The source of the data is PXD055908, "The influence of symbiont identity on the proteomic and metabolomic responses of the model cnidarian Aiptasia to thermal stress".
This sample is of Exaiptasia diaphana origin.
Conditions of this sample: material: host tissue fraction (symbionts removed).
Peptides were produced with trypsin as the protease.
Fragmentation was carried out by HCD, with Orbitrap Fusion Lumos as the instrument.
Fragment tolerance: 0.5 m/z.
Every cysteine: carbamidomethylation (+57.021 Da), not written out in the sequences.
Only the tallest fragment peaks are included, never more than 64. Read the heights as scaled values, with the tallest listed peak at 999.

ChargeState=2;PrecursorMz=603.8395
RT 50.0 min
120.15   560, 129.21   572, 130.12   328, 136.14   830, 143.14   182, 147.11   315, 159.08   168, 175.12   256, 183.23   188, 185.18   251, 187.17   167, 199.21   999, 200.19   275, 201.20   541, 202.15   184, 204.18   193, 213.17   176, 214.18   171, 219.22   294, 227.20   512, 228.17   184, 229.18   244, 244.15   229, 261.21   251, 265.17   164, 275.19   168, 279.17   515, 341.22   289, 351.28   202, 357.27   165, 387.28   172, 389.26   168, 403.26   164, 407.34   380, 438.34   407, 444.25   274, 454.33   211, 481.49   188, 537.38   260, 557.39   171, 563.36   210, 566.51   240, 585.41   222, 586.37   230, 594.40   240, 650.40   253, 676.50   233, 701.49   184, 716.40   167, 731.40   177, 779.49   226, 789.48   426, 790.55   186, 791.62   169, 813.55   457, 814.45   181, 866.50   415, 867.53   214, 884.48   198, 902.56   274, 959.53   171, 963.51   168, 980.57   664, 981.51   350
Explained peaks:
y1 147.11
y2 204.18
y3 351.28
y4 438.34
y5 537.38
y6 650.40
y7 779.49
y8 866.50
y9 980.57
b2 227.20
b3 341.22
b5 557.39
y1-H2O 129.21
y2-NH3 187.17
y9-NH3 963.51
a2 199.21
imm. F 120.15
y8 isotope 867.53
y9 isotope 981.51
Call: LLNSELVSFGK [99%]
Molecular formula: C55H91N13O17
Calculated monoisotopic mass: 1205.6656 Da
Precursor mass error: -0.9 ppm
Explained intensity: 38%
Bond coverage: 9 of 10
Protein match: Rhodanese domain-containing protein (A0A913XRK0)
Location: 171-181
Organism: Exaiptasia diaphana
Precursor neutral mass: 1205.664 Da